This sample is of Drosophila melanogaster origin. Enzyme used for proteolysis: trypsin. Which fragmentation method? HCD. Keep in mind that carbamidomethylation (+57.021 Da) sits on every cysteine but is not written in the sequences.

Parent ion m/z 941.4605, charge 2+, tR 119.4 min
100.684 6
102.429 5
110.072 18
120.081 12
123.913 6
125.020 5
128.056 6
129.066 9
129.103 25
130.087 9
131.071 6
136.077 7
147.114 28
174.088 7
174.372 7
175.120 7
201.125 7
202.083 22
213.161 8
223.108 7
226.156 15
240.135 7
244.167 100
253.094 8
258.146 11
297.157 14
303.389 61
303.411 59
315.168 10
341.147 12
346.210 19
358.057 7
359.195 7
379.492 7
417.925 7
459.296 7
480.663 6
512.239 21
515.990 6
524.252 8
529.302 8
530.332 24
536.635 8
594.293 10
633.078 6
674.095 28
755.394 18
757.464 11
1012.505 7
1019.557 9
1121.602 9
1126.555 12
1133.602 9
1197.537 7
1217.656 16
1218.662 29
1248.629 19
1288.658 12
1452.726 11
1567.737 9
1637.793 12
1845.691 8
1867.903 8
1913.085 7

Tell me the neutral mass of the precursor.
It is 1880.906 Da, since (m/z − 1.00728) × 2 gives that value.

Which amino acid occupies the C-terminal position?
Lysine (K).

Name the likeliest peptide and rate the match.
NSIDGFDNFDNIALAQK
Match probability: 99%

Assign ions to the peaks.
120.081 immonium F; 129.103 y(1)-H2O+; 130.087 y(1)-NH3+; 147.114 y(1)+; 174.088 a(2)+; 202.083 b(2)+; 258.146 y(2)-NH3+; 297.157 b(3)-H2O+; 315.168 b(3)+; 346.210 y(3)+; 459.296 y(4)+; 530.332 y(5)+; 757.464 y(7)+; 1019.557 y(9)+; 1133.602 y(10)+; 1248.629 y(11)+; 1452.726 y(13)+; 1567.737 y(14)+

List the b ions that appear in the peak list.
b2 and b3.

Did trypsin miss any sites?
No, none.

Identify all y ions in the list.
y1, y3, y4, y5, y7, y9, y10, y11, y13 and y14.